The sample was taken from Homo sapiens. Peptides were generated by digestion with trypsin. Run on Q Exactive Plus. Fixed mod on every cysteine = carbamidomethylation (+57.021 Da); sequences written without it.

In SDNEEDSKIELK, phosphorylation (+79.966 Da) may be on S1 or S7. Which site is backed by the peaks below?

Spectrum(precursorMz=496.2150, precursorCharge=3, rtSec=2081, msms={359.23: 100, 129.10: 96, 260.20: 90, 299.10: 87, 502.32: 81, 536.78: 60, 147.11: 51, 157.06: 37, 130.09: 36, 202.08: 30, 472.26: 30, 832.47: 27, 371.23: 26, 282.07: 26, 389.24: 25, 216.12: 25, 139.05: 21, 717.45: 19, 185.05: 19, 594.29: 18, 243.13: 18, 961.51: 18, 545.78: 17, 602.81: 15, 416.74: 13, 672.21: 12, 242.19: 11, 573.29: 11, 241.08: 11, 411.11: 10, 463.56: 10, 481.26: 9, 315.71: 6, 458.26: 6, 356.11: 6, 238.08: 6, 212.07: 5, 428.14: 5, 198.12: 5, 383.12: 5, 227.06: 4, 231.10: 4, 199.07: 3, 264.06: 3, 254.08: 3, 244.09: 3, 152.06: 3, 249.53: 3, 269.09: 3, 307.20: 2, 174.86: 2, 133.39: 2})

The modified site is S1, giving S(ph)DNEEDSKIELK. A modification at S1 accounts for y(6)(2+) at 359.23, y(6) at 717.45 and y(7) at 832.47, whereas one at S7 does not.

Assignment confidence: 99%
Peak assignments: 129.10 is y(1)-H2O, 130.09 is y(1)-NH3, 147.11 is y(1), 185.05 is b(2)-H3PO4, 242.19 is y(2)-H2O, 243.13 is int(IE), 244.09 is int(NE), 260.20 is y(2), 299.10 is b(3)-H3PO4, 307.20 is y(5)-NH3(2+), 315.71 is y(5)(2+), 359.23 is y(6)(2+), 371.23 is y(3)-H2O, 389.24 is y(3), 416.74 is y(7)(2+), 428.14 is b(4)-H3PO4, 458.26 is int(SKIE), 463.56 is parent-H3PO4(3+), 472.26 is y(8)-H2O(2+), 481.26 is y(8)(2+), 502.32 is y(4), 536.78 is y(9)-H2O(2+), 545.78 is y(9)(2+), 594.29 is y(10)-NH3(2+), 602.81 is y(10)(2+), 672.21 is b(6)-H3PO4, 717.45 is y(6), 832.47 is y(7), 961.51 is y(8)